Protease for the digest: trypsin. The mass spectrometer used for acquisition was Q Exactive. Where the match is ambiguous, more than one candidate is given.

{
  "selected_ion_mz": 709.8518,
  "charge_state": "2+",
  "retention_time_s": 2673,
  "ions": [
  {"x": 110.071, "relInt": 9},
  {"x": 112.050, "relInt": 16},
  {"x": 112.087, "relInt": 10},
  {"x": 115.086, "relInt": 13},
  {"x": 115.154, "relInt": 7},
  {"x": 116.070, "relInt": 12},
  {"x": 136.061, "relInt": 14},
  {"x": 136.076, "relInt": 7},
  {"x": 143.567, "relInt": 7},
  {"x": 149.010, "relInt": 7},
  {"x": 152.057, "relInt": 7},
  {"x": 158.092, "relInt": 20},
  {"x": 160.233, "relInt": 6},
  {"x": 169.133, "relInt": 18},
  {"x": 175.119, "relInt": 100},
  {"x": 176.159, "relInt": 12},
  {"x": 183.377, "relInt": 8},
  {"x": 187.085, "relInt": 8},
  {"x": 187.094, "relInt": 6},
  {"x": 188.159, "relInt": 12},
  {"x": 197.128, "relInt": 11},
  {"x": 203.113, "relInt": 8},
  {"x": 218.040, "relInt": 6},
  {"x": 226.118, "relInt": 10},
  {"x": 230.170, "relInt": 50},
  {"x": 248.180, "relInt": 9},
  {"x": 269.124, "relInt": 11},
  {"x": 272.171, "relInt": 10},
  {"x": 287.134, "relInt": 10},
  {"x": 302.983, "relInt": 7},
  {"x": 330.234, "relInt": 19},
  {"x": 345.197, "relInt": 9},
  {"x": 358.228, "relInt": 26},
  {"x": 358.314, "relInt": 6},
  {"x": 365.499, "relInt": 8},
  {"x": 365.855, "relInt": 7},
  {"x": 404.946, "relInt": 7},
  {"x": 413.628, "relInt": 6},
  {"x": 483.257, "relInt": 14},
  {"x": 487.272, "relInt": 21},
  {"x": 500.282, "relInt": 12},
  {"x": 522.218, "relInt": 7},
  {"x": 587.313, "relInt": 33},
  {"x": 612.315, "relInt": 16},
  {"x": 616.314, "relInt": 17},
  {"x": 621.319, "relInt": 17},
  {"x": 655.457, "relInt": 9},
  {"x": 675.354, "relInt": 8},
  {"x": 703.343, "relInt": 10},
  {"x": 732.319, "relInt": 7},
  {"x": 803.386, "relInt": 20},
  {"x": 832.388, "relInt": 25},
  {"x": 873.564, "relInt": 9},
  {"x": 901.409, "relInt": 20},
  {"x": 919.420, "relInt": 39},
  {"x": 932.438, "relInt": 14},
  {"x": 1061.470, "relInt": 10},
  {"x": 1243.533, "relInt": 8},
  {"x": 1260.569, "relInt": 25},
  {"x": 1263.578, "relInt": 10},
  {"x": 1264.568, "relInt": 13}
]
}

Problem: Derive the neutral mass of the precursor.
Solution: Evaluating 2 × (m/z − 1.00728) gives 1417.689 Da.

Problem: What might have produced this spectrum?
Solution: [+229.1629]-QEESESPVER - 0.99

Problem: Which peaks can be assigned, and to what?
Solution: 112.087 is Imm-R-17; 158.092 is y1-17; 169.133 is int. PV-28; 175.119 is y1; 197.128 is int. PV; 230.170 is whole tag; 287.134 is y2-17; 330.234 is a1; 358.228 is b1; 483.257 is y4-17; 487.272 is b2; 500.282 is y4; 587.313 is y5; 616.314 is b3; 675.354 is a4; 703.343 is b4; 803.386 is y7; 832.388 is b5; 901.409 is b6-18; 919.420 is b6; 932.438 is y8; 1061.470 is y9

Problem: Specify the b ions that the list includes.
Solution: b1, b2, b3, b4, b5 and b6.

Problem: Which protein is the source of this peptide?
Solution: SRSF protein kinase 1 (SRPK1, Q96SB4), residues 306 to 315.

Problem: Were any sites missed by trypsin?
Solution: No site was missed.